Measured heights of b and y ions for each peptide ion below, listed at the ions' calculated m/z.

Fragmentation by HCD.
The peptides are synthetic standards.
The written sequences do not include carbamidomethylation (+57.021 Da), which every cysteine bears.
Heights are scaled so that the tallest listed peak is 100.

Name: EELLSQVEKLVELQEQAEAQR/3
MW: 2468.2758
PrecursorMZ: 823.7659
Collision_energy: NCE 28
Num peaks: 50
175.119 26 y1
259.092 71 b2
303.178 22 y2
351.680 5 y6++
372.177 77 b3
374.215 61 y3
416.201 3 y7++
480.231 13 y8++
485.261 23 b4
503.257 54 y4
528.782 17 b9++
536.773 16 y9++
572.293 16 b5
574.294 75 y5
585.324 26 b10++
601.294 3 y10++
634.858 16 b11++
650.828 2 y11++
699.380 24 b12++
700.351 11 b6
702.353 73 y6
707.370 1 y12++
755.922 7 b13++
771.418 9 y13++
799.420 13 b7
819.951 3 b14++
831.396 100 y7
835.939 14 y14++
884.472 7 b15++
885.473 18 y15++
928.462 10 b8
948.502 1 b16++
949.503 14 y16++
959.454 64 y8
984.020 9 b17++
993.019 61 y17++
1049.561 26 y18++
1056.557 11 b9
1072.538 24 y9
1106.103 12 y19++
1169.641 19 b10
1170.624 11 y20++
1201.581 33 y10
1268.710 19 b11
1300.649 8 y11
1397.752 16 b12
1413.733 4 y12
1510.836 7 b13
1638.895 2 b14
1767.938 1 b15

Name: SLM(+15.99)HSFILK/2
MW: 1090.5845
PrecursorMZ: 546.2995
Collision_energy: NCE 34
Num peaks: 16
147.113 100 y1
201.123 39 b2
260.197 64 y2
360.163 2 b6++
372.724 17 y6++
373.281 10 y3
446.241 41 y7++
502.784 13 y8++
520.349 16 y4
572.250 21 b5
607.381 49 y5
719.318 48 b6
744.440 64 y6
832.402 43 b7
891.476 24 y7
945.486 9 b8

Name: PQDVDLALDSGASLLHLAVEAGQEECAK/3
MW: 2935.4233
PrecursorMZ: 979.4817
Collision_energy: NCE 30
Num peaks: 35
147.113 18 y1
218.150 11 y2
226.119 85 b2
341.146 100 b3
378.181 23 y3
440.214 51 b4
507.223 16 y4
555.241 60 b5
636.266 10 y5
668.325 22 b6
721.341 37 y13++
739.362 30 b7
816.915 27 b16++
821.346 28 y7
834.425 9 y15++
852.446 19 b8
873.457 14 b17++
877.941 14 y16++
892.383 37 y8
908.976 13 b18++
941.970 20 y18++
967.473 19 b9
985.486 54 y19++
1021.425 44 y9
1023.031 11 b20++
1043.000 53 y20++
1058.550 9 b21++
1099.542 58 y21++
1120.494 40 y10
1135.060 67 y22++
1249.116 54 y24++
1298.650 26 y25++
1304.615 37 y12
1356.163 42 y26++
1441.674 41 y13

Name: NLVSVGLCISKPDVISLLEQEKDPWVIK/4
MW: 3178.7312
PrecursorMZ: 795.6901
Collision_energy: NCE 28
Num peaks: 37
147.113 34 y1
228.134 100 b2
260.197 29 y2
327.203 67 b3
359.265 10 y3
414.235 6 b4
570.325 4 b6
571.814 5 y9++
642.397 94 y5
670.370 6 y17+++
683.409 7 b7
692.877 6 y11++
749.419 3 y12++
757.424 13 y6
792.935 6 y13++
808.445 3 b22+++
833.117 14 y21+++
870.812 8 y22+++
885.519 14 y7
889.819 29 y23+++
922.842 16 y24+++
951.853 65 y25+++
956.523 8 b9
956.525 8 y16++
984.875 43 y26+++
1005.051 35 y17++
1014.562 21 y8
1069.099 8 y18++
1083.596 4 b20++
1112.615 23 y19++
1142.620 6 y9
1169.157 6 y20++
1249.172 15 y21++
1271.663 12 y10
1334.225 5 y23++
1384.747 7 y11
1584.863 4 y13

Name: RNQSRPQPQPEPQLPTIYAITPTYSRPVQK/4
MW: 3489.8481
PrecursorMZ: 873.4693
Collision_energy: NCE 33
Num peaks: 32
147.113 6 y1
471.293 3 y4
515.262 7 b13+++
538.298 26 y9++
546.786 9 b9++
552.957 12 b14+++
588.822 10 y10++
618.990 3 b16+++
659.834 43 b11++
708.361 4 b12++
714.426 5 y6
734.719 4 b19+++
762.414 5 y13++
772.390 56 b13++
806.096 9 b21+++
828.932 100 b14++
867.454 3 b7
877.489 9 y7
927.982 38 b16++
978.537 9 y8
984.524 38 b17++
1066.056 9 b18++
1075.589 80 y9
1101.574 34 b19++
1115.588 3 b29+++
1158.116 5 b20++
1176.637 32 y10
1200.152 3 y21++
1208.640 9 b21++
1289.721 16 y11
1360.758 8 y12
1523.822 7 y13

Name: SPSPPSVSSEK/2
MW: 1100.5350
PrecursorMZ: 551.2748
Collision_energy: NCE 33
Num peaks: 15
147.113 16 y1
185.092 70 b2
272.124 32 b3
363.187 6 y3
367.190 8 y7++
369.177 5 b4
415.716 100 y8++
450.219 43 y4
459.232 16 y9++
507.759 26 y10++
549.288 18 y5
636.320 13 y6
733.373 62 y7
830.425 83 y8
917.457 43 y9

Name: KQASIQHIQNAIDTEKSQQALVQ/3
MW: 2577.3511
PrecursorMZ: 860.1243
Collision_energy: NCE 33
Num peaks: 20
110.071 17 H immonium
147.076 100 y1
246.145 31 y2
257.161 4 b2
397.219 17 b7++
453.761 5 b8++
517.791 9 b9++
528.314 8 b5
566.304 8 y10++
574.812 18 b10++
610.331 22 b11++
656.373 17 b6
666.873 13 b12++
724.386 7 b13++
774.910 5 b14++
793.432 17 b7
839.431 15 b15++
906.516 14 b8
1110.572 6 b20++
1219.654 6 b11

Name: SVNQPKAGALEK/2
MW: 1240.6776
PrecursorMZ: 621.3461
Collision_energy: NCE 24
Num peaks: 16
147.113 22 y1
187.108 10 b2
276.155 22 y2
301.151 15 b3
389.239 3 y3
429.209 20 b4
517.298 10 y5
528.296 78 y10++
588.335 7 y6
716.430 3 y7
813.483 100 y8
853.453 8 b9
941.541 9 y9
966.537 20 b10
1055.584 22 y10
1095.579 29 b11

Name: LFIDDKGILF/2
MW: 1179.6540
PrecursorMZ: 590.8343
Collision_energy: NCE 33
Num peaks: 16
166.086 56 y1
261.160 100 b2
279.170 25 y2
374.244 4 b3
489.271 3 b4
534.292 3 y9++
577.371 12 y5
604.298 3 b5
692.398 21 y6
732.393 7 b6
789.414 50 b7
807.425 52 y7
902.498 51 b8
920.509 74 y8
1015.582 7 b9
1067.577 13 y9